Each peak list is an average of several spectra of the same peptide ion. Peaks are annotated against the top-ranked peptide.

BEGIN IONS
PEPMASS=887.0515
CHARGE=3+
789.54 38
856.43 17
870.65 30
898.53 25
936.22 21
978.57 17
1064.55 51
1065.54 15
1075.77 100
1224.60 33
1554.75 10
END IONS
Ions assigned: 789.54 (y7), 1064.55 (y10), 1224.60 (y11), 1075.77 (y20++), 898.53 (b9), 870.65 (b17++), 936.22 (b18++), 1065.54 (y10 M+1)
Rank 1: ETAAHPGYAHAEEAC(cam)SGMLEAEAEK
Probability correct: 90%
Matched intensity: 88% | Bonds covered: 6 of 24 | Residues whose order the peaks leave open: E1-H5, P6-A9, H10-A14, S16-G17, L19-K25

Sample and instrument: Origin (species): Zea mays. The fragments were produced by HCD. The fragment scans are low resolution (about ±0.5 m/z).